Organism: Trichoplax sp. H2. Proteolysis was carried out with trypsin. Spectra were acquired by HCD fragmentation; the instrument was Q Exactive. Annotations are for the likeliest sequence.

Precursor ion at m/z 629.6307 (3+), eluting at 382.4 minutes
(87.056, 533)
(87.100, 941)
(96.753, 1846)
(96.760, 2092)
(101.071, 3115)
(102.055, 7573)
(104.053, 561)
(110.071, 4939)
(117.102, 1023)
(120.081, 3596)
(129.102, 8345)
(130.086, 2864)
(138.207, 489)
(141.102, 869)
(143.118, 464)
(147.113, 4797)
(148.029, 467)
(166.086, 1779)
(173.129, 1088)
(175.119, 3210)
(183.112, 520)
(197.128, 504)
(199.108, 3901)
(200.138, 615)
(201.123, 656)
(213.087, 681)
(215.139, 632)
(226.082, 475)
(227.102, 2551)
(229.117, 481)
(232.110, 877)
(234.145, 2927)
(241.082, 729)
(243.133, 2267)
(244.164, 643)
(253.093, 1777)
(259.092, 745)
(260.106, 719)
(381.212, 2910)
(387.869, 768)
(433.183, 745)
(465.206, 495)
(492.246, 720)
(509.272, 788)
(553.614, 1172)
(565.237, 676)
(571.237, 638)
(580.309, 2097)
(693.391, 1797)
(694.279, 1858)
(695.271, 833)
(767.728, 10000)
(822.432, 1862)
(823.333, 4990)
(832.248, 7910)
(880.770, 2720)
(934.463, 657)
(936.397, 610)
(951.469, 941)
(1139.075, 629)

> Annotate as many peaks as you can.
129.102 y1-H2O; 102.055 imm E; 823.333 b7; 110.071 imm H; 147.113 y1; 120.081 imm F; 101.071 imm Q; 381.212 y3; 130.086 y1-NH3; 580.309 y5; 822.432 y7; 694.279 b6; 693.391 y6; 253.093 b2; 951.469 y8; 509.272 y4; 433.183 b4-H2O; 492.246 y4-NH3; 565.237 b5; 934.463 y8-NH3; 571.237 internal-PTNEE; 936.397 b8; 87.056 imm N

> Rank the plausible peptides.
HDPTNEEIEEIAQSFK (confidence 0.99)